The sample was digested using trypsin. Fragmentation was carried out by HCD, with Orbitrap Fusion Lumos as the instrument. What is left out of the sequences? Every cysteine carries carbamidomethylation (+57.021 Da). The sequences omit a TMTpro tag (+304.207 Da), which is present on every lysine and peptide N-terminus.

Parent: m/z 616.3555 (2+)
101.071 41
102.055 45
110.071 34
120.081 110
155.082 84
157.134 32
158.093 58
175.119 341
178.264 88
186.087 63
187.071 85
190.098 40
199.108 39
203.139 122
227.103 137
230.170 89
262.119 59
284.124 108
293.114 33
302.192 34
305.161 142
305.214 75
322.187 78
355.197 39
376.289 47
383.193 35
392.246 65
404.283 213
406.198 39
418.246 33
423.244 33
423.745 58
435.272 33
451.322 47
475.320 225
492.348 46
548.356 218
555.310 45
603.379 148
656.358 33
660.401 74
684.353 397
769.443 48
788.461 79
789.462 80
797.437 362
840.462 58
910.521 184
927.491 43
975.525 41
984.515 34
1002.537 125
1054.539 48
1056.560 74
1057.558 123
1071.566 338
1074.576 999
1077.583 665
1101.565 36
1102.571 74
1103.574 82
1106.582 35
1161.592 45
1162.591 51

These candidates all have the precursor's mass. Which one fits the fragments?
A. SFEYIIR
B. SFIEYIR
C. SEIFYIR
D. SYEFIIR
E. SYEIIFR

E
b and y ions that find a matching peak: 3 for A, 3 for B, 3 for C, 6 for D and 10 for E.

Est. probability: 99%
Peaks accounted for: 175.119 y1 | 322.187 y2 | 435.272 y3 | 548.356 y4 | 840.462 y6 | 392.246 b1 | 555.310 b2 | 684.353 b3 | 797.437 b4 | 910.521 b5 | 158.093 y1-NH3 | 305.161 y2-NH3 | 418.246 y3-NH3 | 656.358 a3 | 769.443 a4 | 406.198 internal YEI | 102.055 imm(E) | 120.081 imm(F) | 305.214 whole tag